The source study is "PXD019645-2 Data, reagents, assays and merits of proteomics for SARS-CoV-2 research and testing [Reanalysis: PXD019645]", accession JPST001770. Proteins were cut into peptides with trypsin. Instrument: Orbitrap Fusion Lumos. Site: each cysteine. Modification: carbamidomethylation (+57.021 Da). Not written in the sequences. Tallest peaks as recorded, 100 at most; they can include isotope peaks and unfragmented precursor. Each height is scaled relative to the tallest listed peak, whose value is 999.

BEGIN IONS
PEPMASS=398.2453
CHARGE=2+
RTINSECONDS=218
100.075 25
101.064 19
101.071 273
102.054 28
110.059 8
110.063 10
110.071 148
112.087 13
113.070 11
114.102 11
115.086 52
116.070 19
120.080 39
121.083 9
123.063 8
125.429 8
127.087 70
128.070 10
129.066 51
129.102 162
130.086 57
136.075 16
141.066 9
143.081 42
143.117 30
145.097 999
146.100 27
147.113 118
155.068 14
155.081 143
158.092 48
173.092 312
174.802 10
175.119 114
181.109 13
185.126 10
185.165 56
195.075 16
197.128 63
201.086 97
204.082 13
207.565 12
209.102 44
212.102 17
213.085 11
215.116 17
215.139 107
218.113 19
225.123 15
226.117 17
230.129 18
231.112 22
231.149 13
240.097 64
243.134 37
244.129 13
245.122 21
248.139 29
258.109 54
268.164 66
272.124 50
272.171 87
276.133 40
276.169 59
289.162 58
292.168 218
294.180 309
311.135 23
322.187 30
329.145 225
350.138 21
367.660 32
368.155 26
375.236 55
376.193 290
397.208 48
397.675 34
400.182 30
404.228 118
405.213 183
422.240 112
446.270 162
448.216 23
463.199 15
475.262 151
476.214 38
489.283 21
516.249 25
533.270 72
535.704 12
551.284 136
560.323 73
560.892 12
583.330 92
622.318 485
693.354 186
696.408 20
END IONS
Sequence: VLHAISR
Conf.: 90%
PTMs: none; Theoretical neutral mass: 794.4763 Da; Explained intensity: 13%; Order not fixed by the main ion series: I5-S6
Matched peaks: 110.071 H immonium, 112.087 R-NH3 immonium, 158.092 y1-NH3, 175.119 y1, 185.165 a2, 245.122 y2-NH3, 292.168 y5++, 375.236 y3, 446.270 y4, 583.330 y5, 696.408 y6
Likely co-fragmented peptide: TAAEQFK [z=2] - 147.113 y1, 173.092 b2, 244.129 b3, 294.180 y2, 422.240 y3, 551.284 y4, 622.318 y5, 693.354 y6